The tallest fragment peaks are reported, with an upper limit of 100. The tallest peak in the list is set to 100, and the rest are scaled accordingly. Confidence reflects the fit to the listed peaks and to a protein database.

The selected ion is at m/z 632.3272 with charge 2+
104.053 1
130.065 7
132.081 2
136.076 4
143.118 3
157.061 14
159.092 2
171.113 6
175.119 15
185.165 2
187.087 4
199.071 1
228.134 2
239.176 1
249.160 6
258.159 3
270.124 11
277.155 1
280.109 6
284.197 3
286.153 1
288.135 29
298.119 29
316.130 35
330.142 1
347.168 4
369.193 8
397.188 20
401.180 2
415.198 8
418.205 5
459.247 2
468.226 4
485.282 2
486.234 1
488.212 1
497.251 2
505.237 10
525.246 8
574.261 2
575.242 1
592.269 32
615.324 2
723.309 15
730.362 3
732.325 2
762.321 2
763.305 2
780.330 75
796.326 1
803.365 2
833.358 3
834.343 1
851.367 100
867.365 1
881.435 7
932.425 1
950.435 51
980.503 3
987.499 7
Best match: YIGSLVGDFHR
Probability: 0.90
Not ruled out: n/a
Elemental formula: C58H86N16O16
Calculated mass: 1262.6408 Da
Error: -0.7 ppm
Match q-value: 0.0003
Ion assignments: 136.076 Imm-Y, 175.119 y1, 249.160 a2, 277.155 b2, 459.247 y3, 730.362 y6, 987.499 y9

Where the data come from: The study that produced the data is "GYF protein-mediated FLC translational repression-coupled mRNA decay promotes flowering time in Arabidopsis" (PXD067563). The sample was obtained from Arabidopsis thaliana. Experimental condition: material: seedlings; time: 1 week old; genotype: gyf-1 complemented with pGYF1-GYF1-GFP; treatment: GFP-Trap pull-down; extract: GFP-Trap immunoprecipitate, on-bead digest. The peptides come from proteins digested with trypsin. Acquisition details: instrument Orbitrap Eclipse, fragmentation HCD.